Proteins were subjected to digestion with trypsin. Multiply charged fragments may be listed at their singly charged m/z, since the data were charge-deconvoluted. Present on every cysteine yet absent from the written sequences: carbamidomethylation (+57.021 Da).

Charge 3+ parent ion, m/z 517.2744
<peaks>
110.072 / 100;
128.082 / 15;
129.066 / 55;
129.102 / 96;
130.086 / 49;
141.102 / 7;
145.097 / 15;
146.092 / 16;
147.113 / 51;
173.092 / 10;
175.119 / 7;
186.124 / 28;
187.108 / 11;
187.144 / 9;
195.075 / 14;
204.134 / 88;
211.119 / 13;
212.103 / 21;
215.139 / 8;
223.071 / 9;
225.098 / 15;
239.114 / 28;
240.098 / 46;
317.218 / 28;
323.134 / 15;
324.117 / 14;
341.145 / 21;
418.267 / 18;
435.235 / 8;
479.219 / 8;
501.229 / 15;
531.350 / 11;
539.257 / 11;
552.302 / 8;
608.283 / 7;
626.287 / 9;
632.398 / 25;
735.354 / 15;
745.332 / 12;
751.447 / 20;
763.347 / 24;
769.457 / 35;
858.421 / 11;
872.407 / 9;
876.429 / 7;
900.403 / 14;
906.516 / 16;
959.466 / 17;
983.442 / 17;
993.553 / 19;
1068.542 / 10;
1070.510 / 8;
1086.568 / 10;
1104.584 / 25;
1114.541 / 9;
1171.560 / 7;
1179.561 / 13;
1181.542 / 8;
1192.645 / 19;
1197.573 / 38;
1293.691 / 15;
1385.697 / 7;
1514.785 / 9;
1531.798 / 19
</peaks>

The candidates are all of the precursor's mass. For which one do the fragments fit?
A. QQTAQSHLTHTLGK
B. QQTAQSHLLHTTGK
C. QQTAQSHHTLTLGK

C, i.e. QQTAQSHHTLTLGK. Count of matched b and y ions: 9 for A, 7 for B and 11 for C.

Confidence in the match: 99%
Marked peaks:
110.072	immonium H
129.102	y1-H2O
130.086	y1-NH3
145.097	internal-TA-CO
147.113	y1
173.092	internal-TA
186.124	y2-H2O
187.108	y2-NH3
187.144	internal-TL-CO
204.134	y2
215.139	internal-TL
225.098	internal-SH
239.114	b2-H2O
240.098	b2-NH3
317.218	y3
341.145	b3-NH3
418.267	y4
501.229	b9-H2O²⁺
531.350	y5
539.257	b5-H2O
552.302	y10-H2O²⁺
626.287	b6-H2O
632.398	y6
751.447	y7-H2O
763.347	b7-H2O
769.457	y7
900.403	b8-H2O
906.516	y8
993.553	y9
1104.584	y10-NH3
1114.541	b10-H2O
1192.645	y11
1293.691	y12
1385.697	b13-H2O